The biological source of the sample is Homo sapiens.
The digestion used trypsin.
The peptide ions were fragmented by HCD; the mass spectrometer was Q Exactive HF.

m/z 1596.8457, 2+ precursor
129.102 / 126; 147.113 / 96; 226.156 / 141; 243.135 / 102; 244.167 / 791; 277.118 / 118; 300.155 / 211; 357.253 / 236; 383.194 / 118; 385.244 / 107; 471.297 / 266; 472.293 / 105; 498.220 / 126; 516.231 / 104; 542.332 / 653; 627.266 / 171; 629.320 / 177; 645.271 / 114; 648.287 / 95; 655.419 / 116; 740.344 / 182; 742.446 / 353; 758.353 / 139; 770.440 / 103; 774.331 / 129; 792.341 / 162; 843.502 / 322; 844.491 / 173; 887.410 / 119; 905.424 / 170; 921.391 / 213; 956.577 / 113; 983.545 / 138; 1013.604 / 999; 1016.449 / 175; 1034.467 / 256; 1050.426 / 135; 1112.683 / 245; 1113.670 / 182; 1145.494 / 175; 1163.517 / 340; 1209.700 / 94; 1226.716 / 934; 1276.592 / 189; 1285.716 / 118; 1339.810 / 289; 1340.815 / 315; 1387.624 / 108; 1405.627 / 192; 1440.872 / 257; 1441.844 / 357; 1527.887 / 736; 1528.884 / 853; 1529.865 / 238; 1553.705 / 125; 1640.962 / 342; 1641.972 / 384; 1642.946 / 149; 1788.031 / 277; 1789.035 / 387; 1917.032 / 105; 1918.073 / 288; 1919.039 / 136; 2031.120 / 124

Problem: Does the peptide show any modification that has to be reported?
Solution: No modification to report.

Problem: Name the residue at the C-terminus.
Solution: K (lysine).

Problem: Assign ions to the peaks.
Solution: y1-H2O = 129.102 | y1 = 147.113 | y2-H2O = 226.156 | b2 = 243.135 | y2 = 244.167 | internal EF = 277.118 | b3 = 300.155 | y3 = 357.253 | y4 = 471.297 | y5 = 542.332 | b6 = 629.320 | y6 = 655.419 | b7-H2O = 740.344 | y7 = 742.446 | b7 = 758.353 | y8 = 843.502 | b8-H2O = 887.410 | b8 = 905.424 | y9 = 956.577 | y10 = 1013.604 | b9-H2O = 1016.449 | b9 = 1034.467 | y11 = 1112.683 | b10-H2O = 1145.494 | b10 = 1163.517 | y12-NH3 = 1209.700 | y12 = 1226.716 | b11 = 1276.592 | y13 = 1339.810 | y13 isotope = 1340.815 | b12-H2O = 1387.624 | b12 = 1405.627 | y15 = 1527.887 | y15 isotope = 1528.884 | y16 = 1640.962 | y16 isotope = 1641.972 | y17 = 1788.031 | y17 isotope = 1789.035 | y18 = 1917.032

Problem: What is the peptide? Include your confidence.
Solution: LEGLTDEFEELEFLSTINVGLTSIANLPK
Reliability: 0.99

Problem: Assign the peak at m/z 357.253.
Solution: mz=357.253; ion=y3; description=the last 3 residues (LPK), charge 1+